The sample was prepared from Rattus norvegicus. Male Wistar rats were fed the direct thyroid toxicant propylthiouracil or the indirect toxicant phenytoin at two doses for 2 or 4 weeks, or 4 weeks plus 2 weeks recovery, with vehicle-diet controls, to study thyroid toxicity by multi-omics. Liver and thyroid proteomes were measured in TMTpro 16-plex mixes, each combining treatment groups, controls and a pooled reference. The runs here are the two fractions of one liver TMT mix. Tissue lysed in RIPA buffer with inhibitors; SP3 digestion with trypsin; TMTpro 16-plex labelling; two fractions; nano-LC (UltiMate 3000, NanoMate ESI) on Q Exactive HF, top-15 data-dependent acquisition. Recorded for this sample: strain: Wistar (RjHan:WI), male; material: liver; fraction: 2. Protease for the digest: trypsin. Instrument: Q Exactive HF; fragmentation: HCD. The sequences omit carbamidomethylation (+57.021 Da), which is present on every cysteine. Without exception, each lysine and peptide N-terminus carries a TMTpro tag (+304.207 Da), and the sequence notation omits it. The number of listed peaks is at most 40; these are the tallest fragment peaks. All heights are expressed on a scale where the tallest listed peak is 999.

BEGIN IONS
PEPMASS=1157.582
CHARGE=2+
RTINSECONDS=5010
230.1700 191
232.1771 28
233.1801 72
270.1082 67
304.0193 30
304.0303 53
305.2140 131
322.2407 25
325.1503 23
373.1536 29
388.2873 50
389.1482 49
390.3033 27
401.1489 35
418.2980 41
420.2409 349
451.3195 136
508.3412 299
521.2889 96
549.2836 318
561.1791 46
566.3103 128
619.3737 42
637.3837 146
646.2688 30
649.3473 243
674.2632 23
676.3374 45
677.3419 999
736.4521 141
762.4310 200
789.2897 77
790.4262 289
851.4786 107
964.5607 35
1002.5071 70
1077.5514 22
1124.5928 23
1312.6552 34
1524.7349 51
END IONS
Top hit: DEQIPDGMCIDVEGK
ID confidence: 99%
Also possible: none
PTMs: only the fixed ones; Theoretical neutral mass: 2313.1478 Da; Explained intensity: 82%; Measured neutral mass: 2313.149 Da; Order not shown by the fragments: P5-D6, G7-M8
Fragment ions: [(270.1082, "internal PDG"), (305.2140, "tag ion"), (389.1482, "internal CID"), (401.1489, "internal PDGM"), (420.2409, "b1"), (451.3195, "y1"), (508.3412, "y2"), (521.2889, "a2"), (549.2836, "b2"), (561.1791, "internal PDGMC"), (619.3737, "y3-H2O"), (637.3837, "y3"), (649.3473, "a3"), (674.2632, "internal PDGMCI"), (677.3419, "b3"), (736.4521, "y4"), (762.4310, "a4"), (790.4262, "b4"), (851.4786, "y5"), (964.5607, "y6"), (1002.5071, "b6"), (1124.5928, "y7"), (1312.6552, "y9"), (1524.7349, "y11")]